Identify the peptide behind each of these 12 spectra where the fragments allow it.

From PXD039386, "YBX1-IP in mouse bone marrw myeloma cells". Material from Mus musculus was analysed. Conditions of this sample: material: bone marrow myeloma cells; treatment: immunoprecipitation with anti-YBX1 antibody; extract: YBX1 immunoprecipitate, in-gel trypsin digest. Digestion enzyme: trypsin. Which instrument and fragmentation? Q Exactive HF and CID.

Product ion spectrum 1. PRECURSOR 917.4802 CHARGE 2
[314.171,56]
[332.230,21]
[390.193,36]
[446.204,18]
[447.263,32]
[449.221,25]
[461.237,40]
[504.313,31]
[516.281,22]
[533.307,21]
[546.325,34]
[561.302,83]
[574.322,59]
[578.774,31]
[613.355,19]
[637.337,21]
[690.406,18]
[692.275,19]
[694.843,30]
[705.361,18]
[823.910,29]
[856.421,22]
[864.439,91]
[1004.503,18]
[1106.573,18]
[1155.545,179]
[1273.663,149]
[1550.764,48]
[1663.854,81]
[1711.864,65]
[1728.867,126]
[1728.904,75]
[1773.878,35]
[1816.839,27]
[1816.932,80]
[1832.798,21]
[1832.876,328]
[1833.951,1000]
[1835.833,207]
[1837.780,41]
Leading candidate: AVIYNPATQADWTAK[+57.0215]K
Chance of being right: 0.70
Lower-ranked matches: AVIYNPATQADWTAKK[+57.0215], probability 0.05
Same sequence; the site is what is uncertain.
Annotated peaks, taking the likeliest candidate: 332.230 = y2; 447.263 = b4; 504.313 = y4; 533.307 = a5; 561.302 = b5; 637.337 = y11++; 690.406 = y5; 823.910 = y14-NH3++; 1004.503 = y8; 1273.663 = y11; 1550.764 = y13; 1663.854 = y14; 1833.951 = precursor

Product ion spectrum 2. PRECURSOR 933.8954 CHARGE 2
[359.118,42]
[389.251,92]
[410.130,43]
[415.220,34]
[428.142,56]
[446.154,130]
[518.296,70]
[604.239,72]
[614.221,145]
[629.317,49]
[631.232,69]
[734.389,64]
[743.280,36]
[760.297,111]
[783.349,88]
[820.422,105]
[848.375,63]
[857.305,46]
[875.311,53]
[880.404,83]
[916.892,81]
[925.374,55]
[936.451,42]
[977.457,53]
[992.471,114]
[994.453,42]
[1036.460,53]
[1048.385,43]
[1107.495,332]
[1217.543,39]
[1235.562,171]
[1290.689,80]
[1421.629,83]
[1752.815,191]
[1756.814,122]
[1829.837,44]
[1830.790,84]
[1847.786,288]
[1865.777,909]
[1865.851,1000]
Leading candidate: [+57.0215]-DEGSWQDGDSSQEITR
Chance of being right: 0.60
Lower-ranked matches: DE[+57.0215]GSWQDGDSSQEITR, probability 0.05; D[+57.0215]EGSWQDGDSSQEITR, probability 0.05
Same sequence; the site is what is uncertain.
Annotated peaks, taking the likeliest candidate: 359.118 = b3; 389.251 = y3; 428.142 = b4-H2O; 446.154 = b4; 518.296 = y4; 614.221 = b5-H2O; 629.317 = y5-NH3; 760.297 = b6; 783.349 = y14++; 820.422 = y7; 857.305 = b7-H2O; 875.311 = b7; 925.374 = precursor-NH3++; 992.471 = y9; 1107.495 = y10; 1217.543 = y11-H2O; 1235.562 = y11; 1421.629 = y12

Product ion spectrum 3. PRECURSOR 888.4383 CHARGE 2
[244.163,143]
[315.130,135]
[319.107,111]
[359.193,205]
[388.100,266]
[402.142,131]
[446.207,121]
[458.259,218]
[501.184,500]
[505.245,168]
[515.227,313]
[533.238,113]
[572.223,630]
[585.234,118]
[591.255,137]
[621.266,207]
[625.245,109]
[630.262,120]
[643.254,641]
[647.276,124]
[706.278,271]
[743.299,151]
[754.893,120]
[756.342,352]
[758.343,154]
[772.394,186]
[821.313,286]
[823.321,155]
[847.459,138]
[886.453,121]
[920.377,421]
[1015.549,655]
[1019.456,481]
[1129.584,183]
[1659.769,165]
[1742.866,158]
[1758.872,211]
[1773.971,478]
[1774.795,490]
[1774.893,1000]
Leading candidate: SGC[+71.0371]TINNPAEFIVDPK
Chance of being right: 0.70
Lower-ranked matches: none found
Annotated peaks: 244.163 = y2; 319.107 = b3; 359.193 = y3; 402.142 = b4-H2O; 446.207 = GC[+71.0371]TI internal; 458.259 = y4; 505.245 = a5; 515.227 = b5-H2O; 533.238 = b5; 630.262 = b6-NH3; 647.276 = b6; 743.299 = b7-H2O; 847.459 = y7; 1015.549 = y9; 1129.584 = y10

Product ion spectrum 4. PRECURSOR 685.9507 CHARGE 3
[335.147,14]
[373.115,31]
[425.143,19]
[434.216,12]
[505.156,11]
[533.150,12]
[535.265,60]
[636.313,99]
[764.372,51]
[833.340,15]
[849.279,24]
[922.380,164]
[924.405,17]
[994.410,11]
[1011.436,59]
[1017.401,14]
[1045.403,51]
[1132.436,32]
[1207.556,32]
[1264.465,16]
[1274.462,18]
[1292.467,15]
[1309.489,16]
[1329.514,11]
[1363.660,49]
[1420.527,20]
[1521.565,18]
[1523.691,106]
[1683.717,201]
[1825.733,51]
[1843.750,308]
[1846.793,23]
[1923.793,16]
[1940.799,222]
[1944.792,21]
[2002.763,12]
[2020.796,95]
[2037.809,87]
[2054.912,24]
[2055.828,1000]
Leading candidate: DPC[+57.0215]C[+57.0215]C[+57.0215]RPVSC[+57.0215]QTTVC[+57.0215]R
Chance of being right: 0.99
Lower-ranked matches: none found
Precursor mass error: +4.4 ppm; Residues whose order the peaks leave open: P7-V8, C15-R16
Annotated peaks: 335.147 = y2; 373.115 = b3; 425.143 = b6++; 434.216 = y3; 505.156 = a4; 533.150 = b4; 535.265 = y4; 636.313 = y5; 764.372 = y6; 849.279 = b6; 922.380 = y14++; 924.405 = y7; 994.410 = y8-NH3; 1011.436 = y8; 1017.401 = a8; 1045.403 = b8; 1132.436 = b9; 1207.556 = y10; 1264.465 = a10; 1274.462 = b10-H2O; 1292.467 = b10; 1363.660 = y11; 1420.527 = b11; 1521.565 = b12; 1523.691 = y12; 1683.717 = y13; 1825.733 = y14-H2O; 1843.750 = y14; 1923.793 = y15-NH3; 1940.799 = y15; 2055.828 = precursor

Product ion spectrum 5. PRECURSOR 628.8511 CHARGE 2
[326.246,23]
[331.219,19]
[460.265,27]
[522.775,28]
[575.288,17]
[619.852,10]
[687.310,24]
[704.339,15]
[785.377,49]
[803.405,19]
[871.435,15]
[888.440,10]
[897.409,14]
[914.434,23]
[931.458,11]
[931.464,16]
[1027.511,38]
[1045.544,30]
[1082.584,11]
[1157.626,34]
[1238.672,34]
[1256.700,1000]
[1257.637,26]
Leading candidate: VLLQVEDERR
Chance of being right: 0.99
Lower-ranked matches: none found
Precursor mass error: -0.6 ppm; Protein match: Myosin-9 (Myh9, Q8VDD5); Residues whose order the peaks leave open: none
Annotated peaks: 326.246 = b3; 331.219 = y2; 460.265 = y3; 522.775 = y8++; 575.288 = y4; 619.852 = precursor-H2O++; 687.310 = y5-NH3; 704.339 = y5; 785.377 = y6-H2O; 803.405 = y6; 914.434 = y7-NH3; 931.458 = y7; 1027.511 = y8-NH3; 1082.584 = b9; 1157.626 = y9; 1256.700 = precursor

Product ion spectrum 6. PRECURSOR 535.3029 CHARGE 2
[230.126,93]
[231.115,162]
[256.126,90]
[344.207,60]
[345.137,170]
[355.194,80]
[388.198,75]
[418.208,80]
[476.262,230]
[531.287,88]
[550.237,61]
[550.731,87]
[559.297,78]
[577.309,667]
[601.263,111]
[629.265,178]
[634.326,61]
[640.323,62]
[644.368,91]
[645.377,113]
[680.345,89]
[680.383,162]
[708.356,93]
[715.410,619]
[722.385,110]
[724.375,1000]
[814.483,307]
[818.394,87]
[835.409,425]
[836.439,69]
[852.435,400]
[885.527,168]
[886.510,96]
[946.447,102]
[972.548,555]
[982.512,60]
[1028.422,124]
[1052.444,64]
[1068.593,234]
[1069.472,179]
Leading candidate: PSAVALEVQR
Chance of being right: 0.99
Lower-ranked matches: none found
Precursor mass error: -1.4 ppm; Protein match: Eukaryotic elongation factor 2 kinase (Eef2k, O08796); Residues whose order the peaks leave open: E7-R10
Annotated peaks: 256.126 = b3; 355.194 = b4; 531.287 = y4; 644.368 = y5; 715.410 = y6; 814.483 = y7; 885.527 = y8; 972.548 = y9

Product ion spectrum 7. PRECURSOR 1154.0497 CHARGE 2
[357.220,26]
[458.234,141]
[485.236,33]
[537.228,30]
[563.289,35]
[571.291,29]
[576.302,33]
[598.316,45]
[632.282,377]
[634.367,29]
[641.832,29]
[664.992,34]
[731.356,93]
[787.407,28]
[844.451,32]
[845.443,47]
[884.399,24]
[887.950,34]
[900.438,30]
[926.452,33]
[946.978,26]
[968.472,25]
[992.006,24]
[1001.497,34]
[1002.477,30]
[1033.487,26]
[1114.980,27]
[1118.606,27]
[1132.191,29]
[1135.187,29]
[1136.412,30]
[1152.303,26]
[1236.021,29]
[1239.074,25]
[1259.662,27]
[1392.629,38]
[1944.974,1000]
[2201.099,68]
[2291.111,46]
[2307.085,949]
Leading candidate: LQLSDEESVFEDALVC[+71.0371]PDAR
Chance of being right: 0.40
Lower-ranked matches: none found
Annotated peaks: 458.234 = y4; 632.282 = y5; 731.356 = y6; 844.451 = y7; 884.399 = b8-H2O; 1001.497 = b9; 1033.487 = y18++; 1392.629 = b12

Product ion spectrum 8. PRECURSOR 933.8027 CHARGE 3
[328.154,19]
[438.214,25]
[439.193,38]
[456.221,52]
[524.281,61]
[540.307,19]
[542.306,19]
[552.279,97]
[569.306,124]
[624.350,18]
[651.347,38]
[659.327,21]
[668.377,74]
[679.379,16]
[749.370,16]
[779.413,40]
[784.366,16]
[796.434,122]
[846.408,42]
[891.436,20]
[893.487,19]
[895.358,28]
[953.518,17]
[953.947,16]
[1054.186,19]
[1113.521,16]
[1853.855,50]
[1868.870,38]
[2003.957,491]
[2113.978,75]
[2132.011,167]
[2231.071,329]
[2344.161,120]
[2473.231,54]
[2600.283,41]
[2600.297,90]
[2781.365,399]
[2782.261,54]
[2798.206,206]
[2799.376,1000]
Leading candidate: QAQQIVQPQSPVAVSQSKPGC[+57.0215]FDN[+0.9840]GK
Chance of being right: 0.80
Lower-ranked matches: none found
Annotated peaks: 438.214 = b4-H2O; 439.193 = b4-NH3; 456.221 = b4; 552.279 = b5-NH3; 569.306 = b5; 651.347 = b6-NH3; 668.377 = b6; 779.413 = b7-NH3; 796.434 = b7; 846.408 = y16++; 893.487 = b8; 895.358 = y8; 953.947 = y18++; 2003.957 = y19; 2132.011 = y20; 2231.071 = y21; 2344.161 = y22; 2600.283 = y24; 2799.376 = precursor

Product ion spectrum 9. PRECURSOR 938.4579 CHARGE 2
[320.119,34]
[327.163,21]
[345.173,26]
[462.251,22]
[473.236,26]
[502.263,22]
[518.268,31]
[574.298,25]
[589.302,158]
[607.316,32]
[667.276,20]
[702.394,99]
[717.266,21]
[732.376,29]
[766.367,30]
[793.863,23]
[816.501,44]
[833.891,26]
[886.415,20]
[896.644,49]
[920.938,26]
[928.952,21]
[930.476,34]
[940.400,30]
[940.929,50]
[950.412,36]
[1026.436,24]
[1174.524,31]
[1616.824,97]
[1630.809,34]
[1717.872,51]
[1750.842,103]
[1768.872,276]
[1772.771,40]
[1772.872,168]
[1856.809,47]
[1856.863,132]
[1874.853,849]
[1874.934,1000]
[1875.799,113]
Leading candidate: [+57.0215]-TSVQTEDDQLIAGQSAR
Chance of being right: 0.40
Lower-ranked matches: none found
Annotated peaks: 327.163 = b3-H2O; 345.173 = b3; 473.236 = b4; 518.268 = y5; 589.302 = y6; 702.394 = y7; 766.367 = y14++; 1174.524 = b10; 1630.809 = y15

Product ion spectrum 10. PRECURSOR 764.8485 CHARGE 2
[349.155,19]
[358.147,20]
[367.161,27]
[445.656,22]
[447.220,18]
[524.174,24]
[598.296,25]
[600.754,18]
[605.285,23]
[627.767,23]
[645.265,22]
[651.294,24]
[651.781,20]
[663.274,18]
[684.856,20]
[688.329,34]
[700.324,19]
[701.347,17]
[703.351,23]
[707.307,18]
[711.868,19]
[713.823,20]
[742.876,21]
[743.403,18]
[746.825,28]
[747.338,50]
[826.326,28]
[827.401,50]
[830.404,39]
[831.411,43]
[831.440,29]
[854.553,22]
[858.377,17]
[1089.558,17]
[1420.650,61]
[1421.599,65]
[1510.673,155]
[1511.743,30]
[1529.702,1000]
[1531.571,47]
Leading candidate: EVC[+57.0215]DH[+57.0215]QAEQLSR
Chance of being right: 0.30
Lower-ranked matches: EVC[+57.0215]D[+57.0215]HQAEQLSR, probability 0.05
Same sequence; the site is what is uncertain.
Annotated peaks, taking the likeliest candidate: 700.324 = y11++; 826.326 = b6; 831.440 = y7

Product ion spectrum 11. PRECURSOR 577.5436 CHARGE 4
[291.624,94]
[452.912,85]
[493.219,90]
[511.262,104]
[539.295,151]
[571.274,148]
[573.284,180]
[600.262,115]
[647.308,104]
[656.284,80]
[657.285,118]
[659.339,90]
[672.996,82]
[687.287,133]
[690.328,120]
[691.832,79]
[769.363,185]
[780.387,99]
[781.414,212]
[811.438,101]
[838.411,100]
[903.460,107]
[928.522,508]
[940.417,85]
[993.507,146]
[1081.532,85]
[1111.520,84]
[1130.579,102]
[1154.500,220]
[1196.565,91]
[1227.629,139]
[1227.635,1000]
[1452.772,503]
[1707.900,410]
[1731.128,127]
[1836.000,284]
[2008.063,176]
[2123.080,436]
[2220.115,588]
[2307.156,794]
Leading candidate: SPDGN[+0.9840]KSPAPKPSDLRPGDVSGK
Chance of being right: 0.90
Lower-ranked matches: none found
Precursor mass error: -2.1 ppm; Protein match: Caldesmon 1 (Cald1, E9QA15); Residues whose order the peaks leave open: G4-N5, P8-A9, P10-K11, S13-D14, L15-R16, P17-V20, S21-K23
Annotated peaks: 573.284 = precursor-NH3++++; 600.262 = b6; 659.339 = y7; 672.996 = b20+++; 687.287 = b7; 690.328 = b14++; 928.522 = y9; 1130.579 = y11; 1227.635 = y12; 1452.772 = y14; 1707.900 = y17; 1836.000 = y18; 2008.063 = y20; 2123.080 = y21; 2220.115 = y22; 2307.156 = precursor

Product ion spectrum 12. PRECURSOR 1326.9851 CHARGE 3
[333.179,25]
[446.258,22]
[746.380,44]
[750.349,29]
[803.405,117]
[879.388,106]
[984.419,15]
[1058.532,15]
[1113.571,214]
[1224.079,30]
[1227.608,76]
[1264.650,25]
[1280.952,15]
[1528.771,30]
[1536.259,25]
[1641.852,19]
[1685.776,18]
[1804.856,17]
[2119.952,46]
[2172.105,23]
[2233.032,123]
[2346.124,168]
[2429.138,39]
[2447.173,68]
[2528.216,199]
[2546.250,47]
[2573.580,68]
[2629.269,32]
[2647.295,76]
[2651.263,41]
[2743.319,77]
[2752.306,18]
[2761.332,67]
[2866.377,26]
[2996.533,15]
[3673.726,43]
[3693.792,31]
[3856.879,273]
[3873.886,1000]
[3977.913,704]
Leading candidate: [+57.0215]-VMYDFAAEPGNNELTVTEGEIITVTNPNVGGGWLEGK
Chance of being right: 0.25
Lower-ranked matches: none found
Annotated peaks: 333.179 = y3; 446.258 = y4; 746.380 = y7; 803.405 = y8; 984.419 = b8; 1113.571 = y11; 1227.608 = y12; 1528.771 = y15; 1641.852 = y16; 2651.263 = b24; 2752.306 = b25; 2866.377 = b26; 3673.726 = y35-H2O